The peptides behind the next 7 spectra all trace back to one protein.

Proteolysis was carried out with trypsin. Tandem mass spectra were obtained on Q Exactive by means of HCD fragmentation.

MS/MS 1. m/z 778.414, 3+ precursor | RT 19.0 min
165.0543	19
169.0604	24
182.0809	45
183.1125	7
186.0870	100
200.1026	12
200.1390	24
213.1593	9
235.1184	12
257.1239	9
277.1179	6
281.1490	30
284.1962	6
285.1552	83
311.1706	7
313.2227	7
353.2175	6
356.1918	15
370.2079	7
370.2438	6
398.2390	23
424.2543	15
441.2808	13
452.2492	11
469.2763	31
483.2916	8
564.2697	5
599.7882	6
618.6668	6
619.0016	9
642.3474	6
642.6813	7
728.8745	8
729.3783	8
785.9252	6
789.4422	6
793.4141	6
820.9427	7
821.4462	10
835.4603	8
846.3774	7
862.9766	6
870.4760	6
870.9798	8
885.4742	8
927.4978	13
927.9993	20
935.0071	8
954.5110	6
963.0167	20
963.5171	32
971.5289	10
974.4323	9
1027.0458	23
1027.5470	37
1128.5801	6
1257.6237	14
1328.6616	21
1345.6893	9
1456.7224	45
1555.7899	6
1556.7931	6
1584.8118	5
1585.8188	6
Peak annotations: 186.0870 b_2, 285.1552 b_3, 182.0809 y_1, 1027.5470 b_19++ 13C, 963.5171 b_18++ 13C, 469.2763 b_5, 281.1490 y_2, 169.0604 b_2-NH3, 200.1390 internal-AK, 1027.0458 b_19++, 398.2390 b_4, 927.9993 b_17++ 13C, 963.0167 b_18++, 927.4978 b_17++, 441.2808 a_5, 235.1184 internal-PH, 200.1026 internal-AQ, 452.2492 b_5-NH3, 821.4462 b_9-NH3, 213.1593 internal-VL, 483.2916 internal-PGSIK, 313.2227 internal-LAK, 370.2079 internal-KPGS, 370.2438 a_4, 284.1962 internal-VLA, 954.5110 b_18-NH3++, 862.9766 b_16++, 789.4422 b_15++, 277.1179 internal-FE
Leading candidate: GQVLAKPGSIKPHTYFEAQVY [almost certain, 99%]

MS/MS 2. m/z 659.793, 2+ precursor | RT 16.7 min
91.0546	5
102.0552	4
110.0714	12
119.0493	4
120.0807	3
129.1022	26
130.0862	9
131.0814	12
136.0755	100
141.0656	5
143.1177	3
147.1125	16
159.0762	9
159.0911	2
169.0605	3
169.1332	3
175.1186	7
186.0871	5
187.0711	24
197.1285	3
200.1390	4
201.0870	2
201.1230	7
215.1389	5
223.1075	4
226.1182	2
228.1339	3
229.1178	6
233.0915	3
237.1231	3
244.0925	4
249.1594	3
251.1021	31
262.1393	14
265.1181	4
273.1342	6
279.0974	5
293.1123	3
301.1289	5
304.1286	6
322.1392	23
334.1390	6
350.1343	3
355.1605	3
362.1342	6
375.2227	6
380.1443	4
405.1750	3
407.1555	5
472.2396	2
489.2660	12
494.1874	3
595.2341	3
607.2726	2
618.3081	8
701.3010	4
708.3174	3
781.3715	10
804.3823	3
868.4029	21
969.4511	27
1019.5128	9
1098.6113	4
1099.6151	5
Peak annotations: 136.0755 Y immonium, 251.1021 internal-SY, 969.4511 y_8, 129.1022 y_1-H2O, 187.0711 b_2, 322.1392 a_3, 868.4029 y_7, 147.1125 y_1, 262.1393 y_2, 489.2660 y_4, 781.3715 y_6, 159.0762 a_2, 130.0862 y_1-NH3, 618.3081 y_5, 201.1230 internal-ID-CO, 375.2227 y_3, 229.1178 internal-ID, 362.1342 internal-N[Deamidated]YT-H2O, 279.0974 internal-N[Deamidated]Y, 407.1555 internal-YEN, 380.1443 internal-N[Deamidated]YT, 102.0552 E immonium, 200.1390 internal-NI-CO, 265.1181 internal-YT, 223.1075 internal-SY-CO, 244.0925 internal-EN, 228.1339 internal-NI, 494.1874 internal-SYEN, 293.1123 internal-YE, 169.0605 b_2-H2O, 233.0915 internal-SY-H2O, 237.1231 internal-YT-CO, 350.1343 b_3, 472.2396 y_4-NH3
Leading candidate: AN[Deamidated]YTSYENIDK [almost certain, 98%]

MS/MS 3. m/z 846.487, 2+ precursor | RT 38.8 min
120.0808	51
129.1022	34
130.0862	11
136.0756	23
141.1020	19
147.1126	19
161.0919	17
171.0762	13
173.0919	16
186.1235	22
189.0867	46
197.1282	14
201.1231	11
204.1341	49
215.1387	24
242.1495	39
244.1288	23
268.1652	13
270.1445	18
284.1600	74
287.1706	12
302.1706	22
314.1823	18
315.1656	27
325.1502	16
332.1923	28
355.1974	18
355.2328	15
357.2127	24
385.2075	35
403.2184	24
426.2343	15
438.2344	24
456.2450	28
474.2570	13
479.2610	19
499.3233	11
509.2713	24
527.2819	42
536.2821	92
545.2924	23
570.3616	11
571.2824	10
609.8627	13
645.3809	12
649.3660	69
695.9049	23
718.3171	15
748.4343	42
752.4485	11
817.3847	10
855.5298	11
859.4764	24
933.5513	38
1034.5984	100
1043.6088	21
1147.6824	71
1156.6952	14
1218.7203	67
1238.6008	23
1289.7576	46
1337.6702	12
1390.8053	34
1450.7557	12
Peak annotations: 1034.5984 y_9, 536.2821 y_5, 284.1600 b_3-H2O, 1147.6824 y_10, 649.3660 y_6, 1218.7203 y_11, 120.0808 F immonium, 204.1341 y_2, 189.0867 b_2, 1289.7576 y_12, 748.4343 y_7, 527.2819 b_6-H2O, 933.5513 y_8, 385.2075 b_4-H2O, 1390.8053 y_13, 129.1022 y_1-H2O, 456.2450 b_5-H2O, 332.1923 y_3, 315.1656 y_3-NH3, 357.2127 internal-LTAA, 403.2184 b_4, 215.1387 internal-LT, 545.2924 b_6, 695.9049 y_13++, 244.1288 internal-TAA, 302.1706 b_3, 186.1235 y_2-H2O, 1043.6088 b_10, 479.2610 y_4, 147.1126 y_1, 314.1823 y_3-H2O, 161.0919 a_2, 173.0919 internal-TA, 197.1282 internal-LT-H2O, 1156.6952 b_11, 474.2570 b_5, 609.8627 y_11++, 171.0762 b_2-H2O, 645.3809 y_12++, 287.1706 internal-TK[Carbamidomethyl], 201.1231 internal-SL, 130.0862 y_1-NH3, 499.3233 internal-ITK[Carbamidomethyl]V, 752.4485 y_14++
Leading candidate: TSLTAAITK[Carbamidomethyl]VLGFQGK [highly likely, 90%]

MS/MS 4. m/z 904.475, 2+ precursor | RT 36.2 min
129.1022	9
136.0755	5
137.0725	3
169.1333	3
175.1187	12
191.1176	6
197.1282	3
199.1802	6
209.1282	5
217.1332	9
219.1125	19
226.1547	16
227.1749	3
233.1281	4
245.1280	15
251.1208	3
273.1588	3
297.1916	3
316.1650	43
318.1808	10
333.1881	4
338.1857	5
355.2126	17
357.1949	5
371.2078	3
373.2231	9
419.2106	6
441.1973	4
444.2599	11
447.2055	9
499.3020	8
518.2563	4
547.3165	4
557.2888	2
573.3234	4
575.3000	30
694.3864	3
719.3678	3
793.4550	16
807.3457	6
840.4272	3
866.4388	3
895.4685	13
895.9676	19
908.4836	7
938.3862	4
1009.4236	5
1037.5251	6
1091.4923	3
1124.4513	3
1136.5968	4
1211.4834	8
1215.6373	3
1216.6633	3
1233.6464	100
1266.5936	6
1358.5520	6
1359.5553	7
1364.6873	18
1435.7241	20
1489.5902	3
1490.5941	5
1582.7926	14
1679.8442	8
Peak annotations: 1233.6464 y_11, 316.1650 y_3-NH3, 575.3000 b_5, 1435.7241 y_13, 219.1125 internal-FA, 895.9676 parent-NH3++, 1364.6873 y_12, 355.2126 b_3-H2O, 226.1547 b_2, 793.4550 y_7, 245.1280 internal-PF, 1582.7926 y_14, 895.4685 parent-H2O++, 175.1187 y_1, 444.2599 b_4, 447.2055 internal-PFAM, 217.1332 internal-PF-CO, 373.2231 b_3, 1679.8442 y_15, 908.4836 y_8, 191.1176 internal-FA-CO, 1037.5251 y_9, 209.1282 b_2-NH3, 1136.5968 y_10, 547.3165 y_5, 333.1881 y_3, 441.1973 internal-PVED, 694.3864 y_6, 840.4272 y_15++, 197.1282 internal-PV, 1215.6373 y_11-H2O, 169.1333 internal-PV-CO, 557.2888 b_5-H2O
Leading candidate: KPFAMPVEDVFTITGR [almost certain, 99%]

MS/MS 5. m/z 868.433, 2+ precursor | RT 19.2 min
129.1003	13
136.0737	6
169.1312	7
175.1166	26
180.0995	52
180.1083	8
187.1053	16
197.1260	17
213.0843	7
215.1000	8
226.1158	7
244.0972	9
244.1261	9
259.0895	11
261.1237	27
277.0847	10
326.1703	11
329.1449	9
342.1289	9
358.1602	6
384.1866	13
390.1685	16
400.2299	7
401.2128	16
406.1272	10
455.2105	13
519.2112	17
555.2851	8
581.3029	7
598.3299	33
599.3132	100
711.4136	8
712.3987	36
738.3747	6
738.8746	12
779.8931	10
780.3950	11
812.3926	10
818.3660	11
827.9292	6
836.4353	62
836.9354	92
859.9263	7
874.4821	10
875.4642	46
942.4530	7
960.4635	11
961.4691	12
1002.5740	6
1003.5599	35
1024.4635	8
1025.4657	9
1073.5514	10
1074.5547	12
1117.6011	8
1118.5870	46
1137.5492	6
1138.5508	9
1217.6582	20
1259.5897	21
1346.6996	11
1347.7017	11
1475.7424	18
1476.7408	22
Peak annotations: 599.3132 y_5, 836.9354 parent-CH4SO++ 13C, 836.4353 parent-CH4SO++, 875.4642 y_7, 1118.5870 y_9, 712.3987 y_6, 1003.5599 y_8, 261.1237 b_2, 175.1166 y_1, 1476.7408 y_12 13C, 1217.6582 y_10, 1475.7424 y_12, 519.2112 b_4, 401.2128 y_3, 390.1685 b_3, 384.1866 y_3-NH3, 455.2105 b_4-CH4SO, 961.4691 b_8-CH4SO 13C, 1074.5547 b_9-CH4SO 13C, 960.4635 b_8-CH4SO, 326.1703 b_3-CH4SO, 1347.7017 y_11 13C, 1346.6996 y_11, 277.0847 internal-M[Oxidation]E, 1073.5514 b_9-CH4SO, 406.1272 internal-M[Oxidation]EE, 1025.4657 b_8 13C, 1024.4635 b_8, 859.9263 parent-NH3++, 581.3029 y_5-H2O, 738.3747 y_12++, 358.1602 internal-EEV, 136.0737 Y immonium, 1137.5492 b_9
Leading candidate: LM[Oxidation]EEVDKYIPTPQ[Deamidated]R [highly likely, 95%]

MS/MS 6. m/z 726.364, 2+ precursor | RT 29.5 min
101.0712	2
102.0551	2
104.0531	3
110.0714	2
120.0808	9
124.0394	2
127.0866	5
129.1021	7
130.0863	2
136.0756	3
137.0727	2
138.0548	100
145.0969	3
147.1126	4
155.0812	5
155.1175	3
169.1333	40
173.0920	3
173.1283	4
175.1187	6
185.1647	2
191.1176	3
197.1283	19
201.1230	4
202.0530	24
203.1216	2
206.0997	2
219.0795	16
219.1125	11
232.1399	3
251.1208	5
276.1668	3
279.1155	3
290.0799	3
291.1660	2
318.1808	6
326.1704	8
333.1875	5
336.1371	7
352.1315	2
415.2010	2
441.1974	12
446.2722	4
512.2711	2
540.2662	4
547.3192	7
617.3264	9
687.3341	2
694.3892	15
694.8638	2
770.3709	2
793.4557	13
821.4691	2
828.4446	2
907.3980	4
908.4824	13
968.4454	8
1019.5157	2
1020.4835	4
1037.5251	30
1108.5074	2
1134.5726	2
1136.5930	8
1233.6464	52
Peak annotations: 1233.6464 y_11, 1037.5251 y_9, 219.0795 b_2, 694.3892 y_6, 793.4557 y_7, 908.4824 y_8, 441.1974 internal-PVED, 617.3264 y_11++, 120.0808 F immonium, 326.1704 internal-PVE, 1136.5930 y_10, 547.3192 y_5, 175.1187 y_1, 155.0812 b_2-CH4SO, 333.1875 y_3, 540.2662 internal-PVEDV, 446.2722 y_4, 104.0531 M immonium, 232.1399 y_2, 1019.5157 y_9-H2O, 102.0551 E immonium, 415.2010 b_4, 687.3341 internal-PVEDVF
Leading candidate: AM[Oxidation]PVEDVFTITGR [almost certain, 99%]

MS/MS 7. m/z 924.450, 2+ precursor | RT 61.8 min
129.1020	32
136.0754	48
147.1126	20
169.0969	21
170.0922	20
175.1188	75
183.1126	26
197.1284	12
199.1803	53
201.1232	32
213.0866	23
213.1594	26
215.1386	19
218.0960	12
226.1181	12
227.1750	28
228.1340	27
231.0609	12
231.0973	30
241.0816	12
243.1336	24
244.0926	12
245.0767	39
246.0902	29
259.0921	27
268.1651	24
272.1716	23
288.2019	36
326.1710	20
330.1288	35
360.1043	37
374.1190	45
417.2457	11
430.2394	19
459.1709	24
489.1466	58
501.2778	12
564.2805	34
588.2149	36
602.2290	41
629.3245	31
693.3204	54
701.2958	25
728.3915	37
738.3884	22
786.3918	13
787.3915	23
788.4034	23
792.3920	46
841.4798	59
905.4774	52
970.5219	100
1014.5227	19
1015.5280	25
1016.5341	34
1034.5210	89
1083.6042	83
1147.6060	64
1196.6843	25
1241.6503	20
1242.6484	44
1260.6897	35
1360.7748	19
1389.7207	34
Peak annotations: 970.5219 y_8-CH4SO, 1034.5210 y_8, 1083.6042 y_9-CH4SO, 175.1188 y_1, 1147.6060 y_9, 841.4798 y_7-CH4SO, 489.1466 internal-DDEE, 693.3204 y_5, 905.4774 y_7, 792.3920 y_6, 374.1190 internal-DEE, 728.3915 y_6-CH4SO, 360.1043 internal-DDE, 288.2019 y_2, 588.2149 b_5, 1260.6897 y_10, 330.1288 b_3, 564.2805 y_4, 1389.7207 y_11, 629.3245 y_5-CH4SO, 1196.6843 y_10-CH4SO, 701.2958 b_6, 459.1709 b_4, 417.2457 y_3
Leading candidate: VDDEELLELVEM[Oxidation]EIR [almost certain, 99%]

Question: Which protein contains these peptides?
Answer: Elongation factor Tu (tuf, A3DJ00, Acetivibrio thermocellus).

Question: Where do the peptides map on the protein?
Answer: TSLTAAITKVLGFQGK (26-41), ANYTSYENIDK (42-52), VDDEELLELVEMEIR (141-155), LMEEVDKYIPTPQR (197-210), KPFAMPVEDVFTITGR (214-229), AMPVEDVFTITGR (217-229), GQVLAKPGSIKPHTYFEAQVY (296-316).

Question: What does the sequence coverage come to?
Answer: 93 out of 400 residues (23%).